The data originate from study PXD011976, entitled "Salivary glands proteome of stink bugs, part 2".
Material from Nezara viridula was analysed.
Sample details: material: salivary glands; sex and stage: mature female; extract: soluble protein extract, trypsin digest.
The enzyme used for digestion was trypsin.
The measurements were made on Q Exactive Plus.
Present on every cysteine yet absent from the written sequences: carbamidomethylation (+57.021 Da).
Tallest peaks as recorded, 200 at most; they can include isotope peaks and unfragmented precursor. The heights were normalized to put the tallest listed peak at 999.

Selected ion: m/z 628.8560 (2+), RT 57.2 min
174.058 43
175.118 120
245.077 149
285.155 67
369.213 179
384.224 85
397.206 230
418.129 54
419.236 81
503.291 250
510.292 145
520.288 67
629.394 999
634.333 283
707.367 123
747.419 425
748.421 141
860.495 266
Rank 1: (pyro)-QSVVILMGSLAR
Probability: 0.90
Close rivals: none in contention
Monoisotopic mass: 1255.6958 Da
Mass error: +1.3 ppm
Matched intensity: 55%
Cleavages seen: 5 of 11
Species: Nezara viridula
Observed mass: 1255.697 Da
Stretches of unproven order: Q1-V4, G8-A11
Fragment annotation: 175.12 y1; 503.29 y5; 634.33 y6; 747.42 y7; 860.50 y8; 397.21 b4; 510.29 b5; 369.21 a4; 748.42 y7+i